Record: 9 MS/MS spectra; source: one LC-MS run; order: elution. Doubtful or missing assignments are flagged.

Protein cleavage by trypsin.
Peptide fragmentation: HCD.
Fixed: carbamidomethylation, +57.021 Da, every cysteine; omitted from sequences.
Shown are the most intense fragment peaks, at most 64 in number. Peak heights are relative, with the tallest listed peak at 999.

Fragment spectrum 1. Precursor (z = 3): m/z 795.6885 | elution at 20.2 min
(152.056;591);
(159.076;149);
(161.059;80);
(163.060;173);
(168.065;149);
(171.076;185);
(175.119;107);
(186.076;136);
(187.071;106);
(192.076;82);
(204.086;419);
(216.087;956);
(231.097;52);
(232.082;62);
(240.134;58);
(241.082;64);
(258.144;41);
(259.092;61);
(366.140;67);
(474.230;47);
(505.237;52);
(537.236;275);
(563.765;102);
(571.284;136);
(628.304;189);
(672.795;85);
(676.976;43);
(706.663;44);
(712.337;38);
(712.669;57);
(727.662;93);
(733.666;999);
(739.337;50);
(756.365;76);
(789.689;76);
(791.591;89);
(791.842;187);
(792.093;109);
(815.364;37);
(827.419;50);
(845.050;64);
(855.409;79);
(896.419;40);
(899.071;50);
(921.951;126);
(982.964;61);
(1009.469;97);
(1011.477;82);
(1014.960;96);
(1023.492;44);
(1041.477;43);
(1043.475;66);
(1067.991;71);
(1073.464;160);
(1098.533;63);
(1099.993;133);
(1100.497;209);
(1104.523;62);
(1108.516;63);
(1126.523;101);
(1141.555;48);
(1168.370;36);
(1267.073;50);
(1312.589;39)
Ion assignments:
159.076 → a2
175.119 → y1
187.071 → b2
474.230 → y4
505.237 → y10-CH4SO 2+
537.236 → y10 2+
571.284 → y5
628.304 → y6
672.795 → y13 2+
733.666 → y22 3+
739.337 → y7-NH3
756.365 → y7
789.689 → precursor-H2O 3+
896.419 → y9-CH4SO
982.964 → y20-CH4SO 2+
1009.469 → y10-CH4SO
1011.477 → y21-CH4SO 2+
1014.960 → y20 2+
1041.477 → b11
1043.475 → y21 2+
1067.991 → y22-CH4SO 2+
1073.464 → y10
1099.993 → y22 2+
1100.497 → y22 2+ iso1
1312.589 → b14
First choice: GEP(+15.99)GP(+15.99)GGRPGFP(+15.99)GTP(+15.99)GM(+15.99)QGPP(+15.99)GER [less likely, 20%]; or GEP(+15.99)GPGGRP(+15.99)GFP(+15.99)GTP(+15.99)GM(+15.99)QGPP(+15.99)GER [less likely, 20%]
These differ only in where the modification sits.

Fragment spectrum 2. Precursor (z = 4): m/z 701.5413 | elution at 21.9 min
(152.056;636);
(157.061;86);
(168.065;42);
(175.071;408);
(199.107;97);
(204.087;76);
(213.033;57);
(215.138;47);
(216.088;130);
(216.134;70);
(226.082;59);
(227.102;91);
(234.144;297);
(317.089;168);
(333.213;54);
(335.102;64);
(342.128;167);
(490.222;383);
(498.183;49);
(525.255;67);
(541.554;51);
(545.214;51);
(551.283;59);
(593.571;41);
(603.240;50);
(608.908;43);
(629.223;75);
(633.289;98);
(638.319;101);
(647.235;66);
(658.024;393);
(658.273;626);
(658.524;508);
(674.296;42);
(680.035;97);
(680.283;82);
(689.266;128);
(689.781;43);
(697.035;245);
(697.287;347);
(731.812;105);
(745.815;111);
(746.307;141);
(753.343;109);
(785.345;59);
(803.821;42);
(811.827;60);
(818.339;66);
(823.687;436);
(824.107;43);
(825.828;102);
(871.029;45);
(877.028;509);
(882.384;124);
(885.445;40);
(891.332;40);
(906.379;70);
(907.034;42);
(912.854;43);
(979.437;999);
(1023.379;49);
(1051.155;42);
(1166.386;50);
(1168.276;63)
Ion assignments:
157.061 → b2-H2O
175.071 → b2
199.107 → int PE-CO
216.134 → y2-H2O
227.102 → int PE
234.144 → y2
317.089 → b3-H2O
333.213 → y3
335.102 → b3
342.128 → int PED
490.222 → y9 2+
551.283 → y5
608.908 → b16 3+
638.319 → y6
647.235 → int PEDSSM
658.024 → y23 4+
658.273 → y23 4+ iso1
658.524 → y23 4+ iso2
697.035 → precursor-H2O 4+
697.287 → precursor-NH3 4+
753.343 → y7
785.345 → y21 3+
823.687 → y22 3+
877.028 → y23 3+
882.384 → y8
912.854 → b16 2+
979.437 → y9
First choice: SSCN(+0.98)GTCGDREDKENIPEDSSMVSK [about even, 60%]; or SSCNGTCGDREDKEN(+0.98)IPEDSSMVSK [less likely, 15%]
These differ only in where the modification sits.

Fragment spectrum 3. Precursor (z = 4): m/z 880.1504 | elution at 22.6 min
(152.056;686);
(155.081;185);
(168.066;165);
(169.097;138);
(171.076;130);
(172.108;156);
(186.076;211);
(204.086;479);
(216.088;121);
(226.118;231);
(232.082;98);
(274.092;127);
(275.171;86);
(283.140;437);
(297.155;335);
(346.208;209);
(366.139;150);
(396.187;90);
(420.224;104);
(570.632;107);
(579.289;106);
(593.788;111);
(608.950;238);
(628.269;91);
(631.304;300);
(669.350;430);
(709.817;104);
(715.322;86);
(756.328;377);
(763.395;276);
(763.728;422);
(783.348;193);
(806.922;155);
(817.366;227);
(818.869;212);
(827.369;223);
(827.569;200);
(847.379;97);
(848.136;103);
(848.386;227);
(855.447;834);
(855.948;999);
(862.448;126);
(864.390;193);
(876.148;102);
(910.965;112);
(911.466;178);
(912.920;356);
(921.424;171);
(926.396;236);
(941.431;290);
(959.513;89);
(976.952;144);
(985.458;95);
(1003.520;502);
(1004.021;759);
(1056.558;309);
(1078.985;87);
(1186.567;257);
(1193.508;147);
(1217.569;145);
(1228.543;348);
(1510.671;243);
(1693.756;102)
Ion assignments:
226.118 → int GPA
275.171 → y3
283.140 → int GPAG
346.208 → y4
396.187 → int P(+15.99)GPAG
593.788 → y13 2+
608.950 → y20 3+
628.269 → int P(+15.99)GDRGE
631.304 → y7
709.817 → b16 2+
756.328 → b8
783.348 → b17 2+
817.366 → y9
818.869 → b18 2+
847.379 → b19 2+
848.136 → y37 4+
848.386 → y37 4+ iso1
864.390 → y19 2+
912.920 → y20 2+
921.424 → y31 3+
926.396 → b10
941.431 → y21 2+
976.952 → y22 2+
1078.985 → y24 2+
1186.567 → y13
1193.508 → b13
1693.756 → b19
First choice: GAP(+15.99)GDRGEP(+15.99)GPP(+15.99)GPAGFAGPP(+15.99)GADGQP(+15.99)GAKGEP(+15.99)GDAGAK [less likely, 35%]

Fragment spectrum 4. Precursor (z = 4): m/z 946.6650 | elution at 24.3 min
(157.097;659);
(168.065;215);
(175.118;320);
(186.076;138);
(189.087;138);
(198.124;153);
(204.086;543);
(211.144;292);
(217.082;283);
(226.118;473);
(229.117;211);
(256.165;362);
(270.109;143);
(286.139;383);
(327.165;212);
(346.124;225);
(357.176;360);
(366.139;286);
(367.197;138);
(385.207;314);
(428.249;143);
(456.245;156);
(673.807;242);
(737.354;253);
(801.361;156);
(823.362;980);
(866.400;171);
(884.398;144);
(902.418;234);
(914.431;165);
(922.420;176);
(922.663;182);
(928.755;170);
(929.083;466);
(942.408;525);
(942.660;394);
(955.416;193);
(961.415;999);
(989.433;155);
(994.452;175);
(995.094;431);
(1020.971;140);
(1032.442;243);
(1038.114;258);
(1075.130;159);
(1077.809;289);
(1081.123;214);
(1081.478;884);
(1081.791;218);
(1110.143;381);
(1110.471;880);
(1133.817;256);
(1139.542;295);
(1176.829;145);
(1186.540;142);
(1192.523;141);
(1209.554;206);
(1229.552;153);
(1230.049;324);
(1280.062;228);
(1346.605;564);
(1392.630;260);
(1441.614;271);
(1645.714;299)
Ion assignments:
157.097 → b2
175.118 → y1
189.087 → int TS
217.082 → int SE
226.118 → y3 2+
229.117 → int VE
256.165 → b3
286.139 → int GVE
327.165 → int TPQ
346.124 → int SEE
357.176 → int GVEA
367.197 → b4-H2O
385.207 → b4
428.249 → a5
456.245 → b5
673.807 → y11 2+
737.354 → y6
801.361 → b8
823.362 → y14 2+
866.400 → y7
884.398 → b9-H2O
902.418 → b9
942.408 → b18 2+
961.415 → y26 3+
994.452 → y8
995.094 → y27 3+
1020.971 → b21-H3PO4 2+
1038.114 → y28 3+
1081.123 → y29 3+
1081.478 → y9
1110.143 → y30 3+
1110.471 → y30 3+ iso1
1133.817 → y31 3+
1176.829 → y32 3+
1192.523 → y10-NH3
1209.554 → y10
1229.552 → y23-H3PO4 2+
1230.049 → y23-H3PO4 2+ iso1
1280.062 → y24-H3PO4 2+
1346.605 → y11
1392.630 → y26-H3PO4 2+
1441.614 → y26 2+
1645.714 → y14
First choice: VGVEASEETPQTSS(+79.97)SSARPGTPSDHQSQEASQFER [less likely, 25%]; or VGVEASEETPQTS(+79.97)SSSARPGTPSDHQSQEASQFER [less likely, 20%]; or VGVEASEETPQTSSS(+79.97)SARPGTPSDHQSQEASQFER [less likely, 20%]; or VGVEASEETPQTSSSS(+79.97)ARPGTPSDHQSQEASQFER [less likely, 20%]
These differ only in where the modification sits.

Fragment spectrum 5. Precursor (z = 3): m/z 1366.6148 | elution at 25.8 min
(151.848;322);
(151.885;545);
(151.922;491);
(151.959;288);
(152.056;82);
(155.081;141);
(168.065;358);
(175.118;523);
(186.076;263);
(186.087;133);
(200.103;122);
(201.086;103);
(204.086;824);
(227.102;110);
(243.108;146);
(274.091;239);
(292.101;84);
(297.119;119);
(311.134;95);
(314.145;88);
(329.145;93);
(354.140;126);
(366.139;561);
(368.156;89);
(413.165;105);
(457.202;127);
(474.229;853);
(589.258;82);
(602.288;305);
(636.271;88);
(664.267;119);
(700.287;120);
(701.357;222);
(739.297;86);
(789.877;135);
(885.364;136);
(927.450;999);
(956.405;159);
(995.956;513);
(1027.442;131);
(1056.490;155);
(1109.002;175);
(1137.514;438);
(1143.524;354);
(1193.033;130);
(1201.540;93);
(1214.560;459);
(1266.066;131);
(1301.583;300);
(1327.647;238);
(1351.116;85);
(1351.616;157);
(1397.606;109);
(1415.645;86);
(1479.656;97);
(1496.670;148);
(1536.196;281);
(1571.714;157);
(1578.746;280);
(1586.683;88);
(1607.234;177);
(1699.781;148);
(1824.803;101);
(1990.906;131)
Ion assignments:
155.081 → int GP
175.118 → y1
186.087 → int GQ
200.103 → b3
201.086 → int AE
227.102 → int PE
243.108 → int GGQ
311.134 → b4-H2O
314.145 → int QGQ
329.145 → b4
413.165 → int PAED
457.202 → y4-NH3
474.229 → y4
602.288 → y5
700.287 → b8
701.357 → y6
739.297 → b9-H2O
789.877 → y15 2+
885.364 → b10
927.450 → y8
956.405 → b11
995.956 → y19 2+
1027.442 → b12
1056.490 → y9
1109.002 → y21 2+
1137.514 → y22 2+
1143.524 → y10
1193.033 → y23-NH3 2+
1201.540 → y23 2+
1214.560 → y11
1266.066 → y24 2+
1301.583 → y25 2+
1327.647 → y12
1351.116 → y26 2+
1351.616 → y26 2+ iso1
1397.606 → b16
1496.670 → b17
1536.196 → y30 2+
1571.714 → y31 2+
1578.746 → y15
1607.234 → y32 2+
1699.781 → y34 2+
1824.803 → b20
1990.906 → y19
First choice: AGAEEGGQGQAAGGQQVAEQGPEPAEDGGHLASEPEVQPSDR [highly likely, 90%]
Modifications: none
Stretches of unproven order: A1-A3, E5-Q8, G9-Q10, G13-Q16, P22-E23, P24-D27, G28-H30, P35-E36, P39-D41

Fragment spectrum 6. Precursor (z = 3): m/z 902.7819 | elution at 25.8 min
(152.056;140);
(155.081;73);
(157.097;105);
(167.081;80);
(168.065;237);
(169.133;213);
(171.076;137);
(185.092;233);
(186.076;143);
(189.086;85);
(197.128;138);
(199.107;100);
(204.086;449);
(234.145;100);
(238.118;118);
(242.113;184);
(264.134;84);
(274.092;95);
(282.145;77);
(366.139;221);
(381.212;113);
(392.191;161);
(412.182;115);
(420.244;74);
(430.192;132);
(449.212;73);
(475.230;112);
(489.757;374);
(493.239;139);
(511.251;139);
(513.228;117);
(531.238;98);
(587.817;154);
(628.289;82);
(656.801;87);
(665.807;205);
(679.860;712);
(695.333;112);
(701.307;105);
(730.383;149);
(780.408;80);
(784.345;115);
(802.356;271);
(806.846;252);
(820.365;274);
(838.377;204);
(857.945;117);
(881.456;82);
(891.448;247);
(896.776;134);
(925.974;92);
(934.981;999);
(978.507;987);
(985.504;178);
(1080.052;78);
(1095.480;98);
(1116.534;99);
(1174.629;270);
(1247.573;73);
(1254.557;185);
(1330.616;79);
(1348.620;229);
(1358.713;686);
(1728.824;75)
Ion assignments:
155.081 → int PG
157.097 → int PS-CO
167.081 → int PS-H2O
169.133 → int PV-CO
171.076 → b2-H2O
185.092 → int PS
189.086 → b2
197.128 → int PV
199.107 → int TP
234.145 → y2
242.113 → b3-H2O
264.134 → int PSP-H2O
282.145 → int PSP
381.212 → int PSPV
420.244 → y4
430.192 → b5-H2O
489.757 → y10 2+
511.251 → int PGPGTT
531.238 → b6-H2O
587.817 → y12 2+
679.860 → y14 2+
730.383 → y15 2+
780.408 → y8
820.365 → b9-H2O
838.377 → b9
857.945 → y18 2+
881.456 → y9
896.776 → precursor-H2O 3+
925.974 → y20-H2O 2+
934.981 → y20 2+
978.507 → y10
985.504 → y21 2+
1174.629 → y12
1247.573 → b14
1330.616 → b15-H2O
1348.620 → b15
1358.713 → y14
1728.824 → b19
First choice: TSASTTSTTPGPGTTPSPVPTTSTASVSK [highly likely, 90%]
Modifications: none
Stretches of unproven order: T1-S2, A3-T8, P10-G11, P12-T14, P16-S17, P18-V19, T22-A25, S26-V27, S28-K29

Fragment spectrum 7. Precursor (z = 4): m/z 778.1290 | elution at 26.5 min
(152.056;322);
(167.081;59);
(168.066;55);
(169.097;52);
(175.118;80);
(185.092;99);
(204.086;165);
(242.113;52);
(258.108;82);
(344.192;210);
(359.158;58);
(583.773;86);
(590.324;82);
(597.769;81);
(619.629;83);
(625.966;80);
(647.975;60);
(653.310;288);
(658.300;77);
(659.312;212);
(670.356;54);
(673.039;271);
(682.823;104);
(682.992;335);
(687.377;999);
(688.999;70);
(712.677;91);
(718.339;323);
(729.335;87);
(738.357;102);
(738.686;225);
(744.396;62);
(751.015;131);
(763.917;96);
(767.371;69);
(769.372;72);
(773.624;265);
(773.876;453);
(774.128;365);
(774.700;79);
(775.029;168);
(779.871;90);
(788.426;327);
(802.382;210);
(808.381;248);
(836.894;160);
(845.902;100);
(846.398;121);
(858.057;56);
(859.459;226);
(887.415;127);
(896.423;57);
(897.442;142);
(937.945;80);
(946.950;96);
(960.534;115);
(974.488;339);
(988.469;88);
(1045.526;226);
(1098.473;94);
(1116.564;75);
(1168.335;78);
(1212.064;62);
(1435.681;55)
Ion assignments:
167.081 → int PS-H2O
169.097 → int PA
175.118 → y1
185.092 → int PS
242.113 → int PGS
258.108 → int AAD
344.192 → y7 2+
359.158 → int TAAD
590.324 → y6
597.769 → b12 2+
658.300 → b6
670.356 → y7-NH3
682.823 → b14 2+
687.377 → y7
688.999 → b22 3+
712.677 → b23 3+
718.339 → b15 2+
729.335 → b7
751.015 → b24 3+
773.624 → precursor-H2O 4+
773.876 → precursor-NH3 4+
774.128 → precursor-NH3 4+ iso1
774.700 → b25 3+
775.029 → b25 3+ iso1
788.426 → y8
802.382 → b17 2+
808.381 → b26 3+
836.894 → b18-H2O 2+
845.902 → b18 2+
846.398 → b18 2+ iso1
859.459 → y9
887.415 → b19-H2O 2+
896.423 → b19 2+
937.945 → b20-H2O 2+
946.950 → b20 2+
974.488 → y10
988.469 → b21-H2O 2+
1045.526 → y11
1116.564 → y12
1212.064 → b26 2+
1435.681 → b15
First choice: DSRPAMAPGSSHLGAPASTTTAADATPSGSLAR [almost certain, 99%]
Modifications: none
Stretches of unproven order: D1-M6, P8-H12, L13-G14, P16-A17, S28-A32

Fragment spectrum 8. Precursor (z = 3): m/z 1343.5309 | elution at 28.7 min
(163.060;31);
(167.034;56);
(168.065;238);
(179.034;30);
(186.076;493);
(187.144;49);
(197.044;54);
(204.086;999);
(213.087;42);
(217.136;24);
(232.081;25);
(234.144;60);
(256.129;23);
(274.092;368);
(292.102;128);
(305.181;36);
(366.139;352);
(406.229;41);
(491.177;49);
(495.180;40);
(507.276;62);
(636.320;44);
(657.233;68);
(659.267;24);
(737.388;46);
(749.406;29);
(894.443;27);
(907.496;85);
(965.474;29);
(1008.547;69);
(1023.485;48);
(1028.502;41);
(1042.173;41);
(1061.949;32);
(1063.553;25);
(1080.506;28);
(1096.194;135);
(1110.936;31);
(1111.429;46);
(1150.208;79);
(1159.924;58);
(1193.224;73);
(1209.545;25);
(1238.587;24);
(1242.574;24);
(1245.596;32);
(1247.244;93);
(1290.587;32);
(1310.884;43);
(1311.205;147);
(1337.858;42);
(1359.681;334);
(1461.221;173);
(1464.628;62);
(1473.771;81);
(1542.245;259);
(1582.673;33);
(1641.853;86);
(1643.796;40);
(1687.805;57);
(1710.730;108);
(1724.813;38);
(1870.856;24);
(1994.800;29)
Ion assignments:
187.144 → a2
234.144 → y2
305.181 → y3
406.229 → y4
507.276 → y5
636.320 → y6
749.406 → y7
894.443 → b8
965.474 → y9
1023.485 → b9
1080.506 → y10
1110.936 → y20-H3PO4 2+
1111.429 → y20-H3PO4 2+ iso1
1159.924 → y20 2+
1209.545 → y11
1337.858 → precursor-NH3 3+
1464.628 → y14-H3PO4
1582.673 → b14
1710.730 → b15
First choice: TINNQHSVESQDNDQPDYDS(+79.97)VAS(+79.97)DEDTDLETTASK [about even, 60%]; or TINNQHSVESQDNDQPDY(+79.97)DSVAS(+79.97)DEDTDLETTASK [less likely, 25%]
These differ only in where the modification sits.

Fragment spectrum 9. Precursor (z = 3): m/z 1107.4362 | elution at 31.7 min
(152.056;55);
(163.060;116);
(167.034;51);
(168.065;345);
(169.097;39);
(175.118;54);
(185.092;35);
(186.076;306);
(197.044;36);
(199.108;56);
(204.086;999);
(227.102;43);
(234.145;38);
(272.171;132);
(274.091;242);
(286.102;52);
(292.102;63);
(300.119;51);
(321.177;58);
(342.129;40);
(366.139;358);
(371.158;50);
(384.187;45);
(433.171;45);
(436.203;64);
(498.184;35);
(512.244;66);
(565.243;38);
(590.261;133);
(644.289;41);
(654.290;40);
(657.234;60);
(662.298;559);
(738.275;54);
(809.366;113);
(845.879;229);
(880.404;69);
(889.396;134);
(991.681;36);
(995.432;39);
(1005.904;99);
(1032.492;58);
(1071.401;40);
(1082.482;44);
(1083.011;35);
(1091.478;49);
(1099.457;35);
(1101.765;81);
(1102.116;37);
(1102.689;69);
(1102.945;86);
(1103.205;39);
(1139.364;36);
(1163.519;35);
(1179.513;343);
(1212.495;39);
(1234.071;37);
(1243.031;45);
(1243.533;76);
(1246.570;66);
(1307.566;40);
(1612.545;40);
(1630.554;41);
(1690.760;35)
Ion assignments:
234.145 → y2
286.102 → b3-H3PO4
300.119 → int PSD
321.177 → y3
342.129 → int PED
371.158 → int PSDA
384.187 → int PTGQ
433.171 → b4-H3PO4
436.203 → y4
512.244 → int PTGQQ
565.243 → y5
590.261 → y11 2+
644.289 → y6-H2O
654.290 → y12 2+
662.298 → y6
738.275 → b7-H3PO4
809.366 → y7
845.879 → y16 2+
880.404 → y8
889.396 → y17 2+
995.432 → y9
1091.478 → y21 2+
1101.765 → precursor-NH3 3+
1139.364 → b10
1179.513 → y11
1243.031 → y24 2+
1243.533 → y24 2+ iso1
1307.566 → y12
1612.545 → b15-H2O
1630.554 → b15
1690.760 → y16
First choice: TDS(+79.97)FSSMTSDSDTTSPTGQQPSDAFPEDSSK [less likely, 30%]; or TDSFSS(+79.97)MTSDSDTTSPTGQQPSDAFPEDSSK [less likely, 25%]; or TDSFS(+79.97)SMTSDSDTTSPTGQQPSDAFPEDSSK [less likely, 25%]; or T(+79.97)DSFSSMTSDSDTTSPTGQQPSDAFPEDSSK [less likely, 10%]
These differ only in where the modification sits.